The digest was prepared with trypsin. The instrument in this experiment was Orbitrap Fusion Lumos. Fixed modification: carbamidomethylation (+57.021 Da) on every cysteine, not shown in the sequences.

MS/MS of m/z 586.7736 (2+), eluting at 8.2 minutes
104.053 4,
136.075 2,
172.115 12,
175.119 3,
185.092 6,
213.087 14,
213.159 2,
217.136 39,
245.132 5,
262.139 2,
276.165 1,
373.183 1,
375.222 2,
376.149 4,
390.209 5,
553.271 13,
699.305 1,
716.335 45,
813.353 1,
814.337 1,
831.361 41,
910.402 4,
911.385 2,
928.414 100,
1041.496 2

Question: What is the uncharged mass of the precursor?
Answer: Taking the proton mass 1.00728 off the m/z and then multiplying by 2 gives 1171.533 Da.

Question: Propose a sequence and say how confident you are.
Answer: MLPDYYNTR
Match confidence: 99%

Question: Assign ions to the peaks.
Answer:
m/z 928.414: y7
m/z 716.335: y5
m/z 831.361: y6
m/z 217.136: a2
m/z 213.087: internal PD
m/z 553.271: y4
m/z 185.092: internal PD-CO
m/z 390.209: y3
m/z 245.132: b2
m/z 104.053: Imm-M
m/z 376.149: internal PDY
m/z 910.402: y7-H2O
m/z 175.119: y1
m/z 911.385: y7-NH3
m/z 1041.496: y8
m/z 136.075: Imm-Y
m/z 276.165: y2
m/z 373.183: y3-NH3
m/z 814.337: y6-NH3
m/z 699.305: y5-NH3
m/z 813.353: y6-H2O

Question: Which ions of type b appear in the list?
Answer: b2.

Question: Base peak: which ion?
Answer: Ion y7 is the peak at m/z 928.414: the last 7 residues (PDYYNTR), charge 1+.

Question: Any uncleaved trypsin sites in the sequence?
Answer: None were missed.